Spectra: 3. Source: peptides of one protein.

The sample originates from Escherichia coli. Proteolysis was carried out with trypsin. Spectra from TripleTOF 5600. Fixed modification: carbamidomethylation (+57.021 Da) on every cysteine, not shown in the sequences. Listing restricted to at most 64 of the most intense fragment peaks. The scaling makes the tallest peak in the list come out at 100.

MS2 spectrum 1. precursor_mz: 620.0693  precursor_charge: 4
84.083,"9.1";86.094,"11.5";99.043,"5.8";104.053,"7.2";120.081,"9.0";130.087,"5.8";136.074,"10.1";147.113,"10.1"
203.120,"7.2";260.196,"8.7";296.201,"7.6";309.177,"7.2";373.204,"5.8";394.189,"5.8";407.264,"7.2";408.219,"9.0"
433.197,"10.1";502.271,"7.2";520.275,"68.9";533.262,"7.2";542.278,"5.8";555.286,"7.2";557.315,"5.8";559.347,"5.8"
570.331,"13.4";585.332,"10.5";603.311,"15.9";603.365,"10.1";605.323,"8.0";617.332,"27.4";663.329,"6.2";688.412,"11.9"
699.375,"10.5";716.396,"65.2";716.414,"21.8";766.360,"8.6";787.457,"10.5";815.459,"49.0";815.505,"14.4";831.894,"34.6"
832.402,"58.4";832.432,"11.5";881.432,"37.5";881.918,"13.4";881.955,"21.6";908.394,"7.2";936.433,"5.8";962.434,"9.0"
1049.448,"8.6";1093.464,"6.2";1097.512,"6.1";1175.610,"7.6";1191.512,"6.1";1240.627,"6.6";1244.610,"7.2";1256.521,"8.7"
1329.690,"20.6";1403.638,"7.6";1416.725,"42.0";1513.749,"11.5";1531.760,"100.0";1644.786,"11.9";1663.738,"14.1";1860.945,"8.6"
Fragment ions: y1 at 147.113, y2 at 260.196, y3 at 407.264, y4 at 570.331, y11 at 1329.690, y12 at 1416.725, y13 at 1531.760, y14++ at 831.894, y15++ at 881.432, y16 at 1860.945, b4 at 520.275, b5 at 617.332, b6 at 716.396, b7 at 815.459, y1-NH3 at 130.087, y10-H2O at 1240.627, y13-H2O at 1513.749, y14-H2O at 1644.786, b4-H2O at 502.271, b6-NH3 at 699.375, Imm-L/I at 86.094, Imm-M at 104.053, Imm-F at 120.081, Imm-Y at 136.074, y14++ isotope at 832.402
Sequence: KYDIPVVMDSARFAENAYFIK
Estimated confidence: 99%
Runners-up: n/a

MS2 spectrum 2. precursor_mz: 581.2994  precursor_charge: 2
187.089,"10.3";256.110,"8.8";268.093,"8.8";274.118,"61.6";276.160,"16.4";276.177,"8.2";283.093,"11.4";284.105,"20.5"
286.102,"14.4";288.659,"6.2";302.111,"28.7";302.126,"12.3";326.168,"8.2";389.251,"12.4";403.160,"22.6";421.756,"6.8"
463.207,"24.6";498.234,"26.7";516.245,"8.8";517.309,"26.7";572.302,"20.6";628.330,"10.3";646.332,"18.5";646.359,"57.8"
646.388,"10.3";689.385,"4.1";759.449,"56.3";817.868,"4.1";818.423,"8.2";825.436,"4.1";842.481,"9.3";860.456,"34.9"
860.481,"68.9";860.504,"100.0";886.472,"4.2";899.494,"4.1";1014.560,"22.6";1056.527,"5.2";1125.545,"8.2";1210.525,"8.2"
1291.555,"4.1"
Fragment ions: y3 at 389.251, y4 at 517.309, y5 at 646.359, y7 at 860.481, b2 at 302.111, b3 at 403.160, b4 at 516.245, y7-H2O at 842.481, b2-H2O at 284.105, b4-H2O at 498.234, a2 at 274.118
Sequence: DWTIEQITR
Estimated confidence: 99%
Runners-up: n/a

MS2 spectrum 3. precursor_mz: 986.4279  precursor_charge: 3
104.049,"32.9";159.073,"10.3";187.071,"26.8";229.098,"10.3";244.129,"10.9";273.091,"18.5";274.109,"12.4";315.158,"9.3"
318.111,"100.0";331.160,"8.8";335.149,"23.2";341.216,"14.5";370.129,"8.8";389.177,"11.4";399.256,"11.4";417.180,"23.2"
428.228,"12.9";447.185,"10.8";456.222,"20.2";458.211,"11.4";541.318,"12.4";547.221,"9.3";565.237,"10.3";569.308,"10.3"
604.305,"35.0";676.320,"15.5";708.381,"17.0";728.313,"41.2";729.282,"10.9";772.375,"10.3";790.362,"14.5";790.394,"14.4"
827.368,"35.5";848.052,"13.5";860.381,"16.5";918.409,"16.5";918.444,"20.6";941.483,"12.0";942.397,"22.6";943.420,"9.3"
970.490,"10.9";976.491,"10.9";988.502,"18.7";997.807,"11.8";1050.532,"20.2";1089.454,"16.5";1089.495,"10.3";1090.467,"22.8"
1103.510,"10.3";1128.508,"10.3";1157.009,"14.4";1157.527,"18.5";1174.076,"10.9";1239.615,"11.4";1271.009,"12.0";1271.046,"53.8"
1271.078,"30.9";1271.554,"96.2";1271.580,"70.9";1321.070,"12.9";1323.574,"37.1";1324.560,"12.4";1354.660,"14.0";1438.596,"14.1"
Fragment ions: y2 at 335.149, y4 at 565.237, y5 at 728.313, y6 at 827.368, y7 at 942.397, y8 at 1089.454, y10 at 1323.574, y11 at 1438.596, y18++ at 1128.508, y19++ at 1157.009, y21++ at 1271.046, b2 at 187.071, b3 at 318.111, b4 at 417.180, y4-H2O at 547.221, int GGLL at 341.216, int PMGGLL at 569.308, y21++ isotope at 1271.554
Sequence: DAMVPMGGLLCMKDDSFFDVYTECR
Estimated confidence: 99%
Runners-up: n/a

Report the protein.
Tryptophanase (tnaA, Q8XB34).

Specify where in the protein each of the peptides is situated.
KYDIPVVMDSARFAENAYFIK (219-239), DWTIEQITR (247-255), DAMVPMGGLLCMKDDSFFDVYTECR (271-295).

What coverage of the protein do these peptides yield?
Of the 471 residues in the protein, the peptides cover 55, or 12%.